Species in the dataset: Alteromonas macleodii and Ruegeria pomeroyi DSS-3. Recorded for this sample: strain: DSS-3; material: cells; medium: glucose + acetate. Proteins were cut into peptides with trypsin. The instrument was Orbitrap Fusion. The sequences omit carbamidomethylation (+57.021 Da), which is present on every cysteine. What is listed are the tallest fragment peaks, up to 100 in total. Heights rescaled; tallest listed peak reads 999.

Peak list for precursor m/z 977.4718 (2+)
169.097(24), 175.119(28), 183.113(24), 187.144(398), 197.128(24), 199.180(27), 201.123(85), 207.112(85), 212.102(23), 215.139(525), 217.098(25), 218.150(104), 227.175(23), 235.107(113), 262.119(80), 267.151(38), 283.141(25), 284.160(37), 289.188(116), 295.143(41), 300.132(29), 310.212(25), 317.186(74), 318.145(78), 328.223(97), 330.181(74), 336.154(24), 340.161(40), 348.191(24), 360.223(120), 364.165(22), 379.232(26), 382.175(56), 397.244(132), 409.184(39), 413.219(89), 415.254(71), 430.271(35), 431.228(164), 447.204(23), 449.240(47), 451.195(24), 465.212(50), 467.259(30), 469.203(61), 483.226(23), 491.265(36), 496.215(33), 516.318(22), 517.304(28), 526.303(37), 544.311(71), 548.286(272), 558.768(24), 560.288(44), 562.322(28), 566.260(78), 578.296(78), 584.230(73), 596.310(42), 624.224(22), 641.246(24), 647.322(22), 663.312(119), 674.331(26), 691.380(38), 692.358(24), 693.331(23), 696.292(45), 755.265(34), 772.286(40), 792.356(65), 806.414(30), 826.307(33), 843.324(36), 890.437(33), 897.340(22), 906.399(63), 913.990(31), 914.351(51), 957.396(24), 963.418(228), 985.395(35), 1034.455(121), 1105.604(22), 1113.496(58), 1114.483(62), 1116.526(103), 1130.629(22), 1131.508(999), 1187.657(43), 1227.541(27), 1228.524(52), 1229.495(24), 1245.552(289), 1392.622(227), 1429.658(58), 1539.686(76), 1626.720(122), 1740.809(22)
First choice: TLISFFNPAGNEDGMAAAK
Confidence: 99%
PTMs: none
Molecular formula: C86H132N22O28S
Protein: NAD(P) transhydrogenase subunit alpha (pntA, Q5LPM8)
Position in protein: 90-108
Species: Ruegeria pomeroyi
Order taken from the database: T1-L2, A18-K19
Fragment assignments: 1131.508 is y12, 215.139 is b2, 187.144 is a2, 1245.552 is y13, 548.286 is y6, 963.418 is y10, 1392.622 is y14, 397.244 is b4-H2O, 1626.720 is y16, 1034.455 is y11, 360.223 is y4, 663.312 is y7, 289.188 is y3, 235.107 is int SF, 218.150 is y2, 328.223 is b3, 207.112 is int SF-CO, 201.123 is y2-NH3, 262.119 is int FN, 566.260 is y12²⁺, 1539.686 is y15, 330.181 is int ISF-H2O, 584.230 is int PAGNED, 544.311 is b5-H2O, 415.254 is b4, 792.356 is y8, 906.399 is y9, 1114.483 is y12-NH3, 469.203 is int PAGNE, 1113.496 is y12-H2O, 382.175 is int SFF, 1228.524 is y13-NH3, 295.143 is int FF, 340.161 is int NPAG, 409.184 is int FFN, 691.380 is b6-H2O, 267.151 is int FF-CO, 491.265 is y5, 496.215 is int SFFN, 806.414 is b7-NH3, 562.322 is b5, 199.180 is int LI-CO, 1227.541 is y13-H2O, 217.098 is int SF-H2O, 310.212 is b3-H2O, 283.141 is int NPA, 348.191 is int ISF, 197.128 is b2-H2O, 169.097 is int PA, 212.102 is int NP, 227.175 is int LI, 364.165 is int SFF-H2O